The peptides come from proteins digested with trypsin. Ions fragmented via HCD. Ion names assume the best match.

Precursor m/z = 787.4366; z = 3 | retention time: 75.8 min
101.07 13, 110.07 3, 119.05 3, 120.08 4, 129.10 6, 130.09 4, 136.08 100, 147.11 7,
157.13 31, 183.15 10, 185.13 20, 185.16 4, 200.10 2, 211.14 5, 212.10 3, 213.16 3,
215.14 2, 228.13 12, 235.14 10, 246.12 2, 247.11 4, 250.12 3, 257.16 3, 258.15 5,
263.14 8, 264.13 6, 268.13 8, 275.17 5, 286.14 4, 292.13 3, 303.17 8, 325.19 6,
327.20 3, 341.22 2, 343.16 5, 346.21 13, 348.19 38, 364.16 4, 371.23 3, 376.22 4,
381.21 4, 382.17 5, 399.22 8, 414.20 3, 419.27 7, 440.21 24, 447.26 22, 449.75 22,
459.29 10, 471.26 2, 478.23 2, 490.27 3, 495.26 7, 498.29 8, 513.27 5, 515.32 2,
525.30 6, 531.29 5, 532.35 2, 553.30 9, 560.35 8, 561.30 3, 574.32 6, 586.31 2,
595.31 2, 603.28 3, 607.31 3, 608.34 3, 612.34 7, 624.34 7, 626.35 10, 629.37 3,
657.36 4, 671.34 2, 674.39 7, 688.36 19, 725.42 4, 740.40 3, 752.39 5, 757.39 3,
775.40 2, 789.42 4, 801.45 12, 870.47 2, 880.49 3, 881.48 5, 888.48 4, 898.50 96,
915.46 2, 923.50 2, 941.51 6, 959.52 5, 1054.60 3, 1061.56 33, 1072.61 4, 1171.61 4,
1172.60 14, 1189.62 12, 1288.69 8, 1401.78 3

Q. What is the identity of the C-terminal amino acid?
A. K, that is, lysine.

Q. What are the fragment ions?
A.
| m/z | ion |
|---|---|
| 101.07 | imm. Q |
| 129.10 | y1-H2O |
| 130.09 | y1-NH3 |
| 136.08 | imm. Y |
| 147.11 | y1 |
| 157.13 | a2 |
| 183.15 | internal PL-CO |
| 185.13 | b2 |
| 185.16 | internal VI-CO |
| 200.10 | internal AQ |
| 211.14 | internal PL |
| 212.10 | internal NP |
| 213.16 | internal VI |
| 215.14 | internal TL |
| 228.13 | internal IN |
| 235.14 | internal YV-CO |
| 257.16 | y2-H2O |
| 258.15 | y2-NH3 |
| 263.14 | internal YV |
| 264.13 | internal QY-CO |
| 268.13 | internal PST-H2O |
| 275.17 | y2 |
| 286.14 | internal PST |
| 292.13 | internal QY |
| 325.19 | internal INP |
| 327.20 | internal VIN |
| 341.22 | internal LVQ |
| 343.16 | internal LND |
| 346.21 | y3 |
| 348.19 | b3 |
| 376.22 | internal LYV |
| 399.22 | internal PSTL |
| 414.20 | internal NDIA |
| 419.27 | a4 |
| 440.21 | internal PLND |
| 447.26 | b4 |
| 449.75 | y8^2 |
| 459.29 | y4 |
| 490.27 | internal YVIN |
| 498.29 | internal PSTLV |
| 531.29 | y9^2 |
| 532.35 | a5 |
| 553.30 | internal PLNDI |
| 560.35 | b5 |
| 574.32 | y5 |
| 586.31 | y10-H2O^2 |
| 595.31 | y10^2 |
| 624.34 | internal PLNDIA |
| 626.35 | internal PSTLVQ |
| 657.36 | b6-NH3 |
| 671.34 | y6-NH3 |
| 674.39 | b6 |
| 688.36 | y6 |
| 801.45 | y7 |
| 880.49 | y8-H2O |
| 881.48 | y8-NH3 |
| 898.50 | y8 |
| 941.51 | b9-H2O |
| 959.52 | b9 |
| 1054.60 | b10-H2O |
| 1061.56 | y9 |
| 1072.61 | b10 |
| 1171.61 | y10-H2O |
| 1172.60 | y10-NH3 |
| 1189.62 | y10 |
| 1288.69 | y11 |
| 1401.78 | y12 |

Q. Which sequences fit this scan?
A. ALYVINPSTLVQYPLNDIAQK
Est. probability: 0.99

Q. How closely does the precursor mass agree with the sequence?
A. +3.9 ppm, based on a calculated m/z of 787.4335.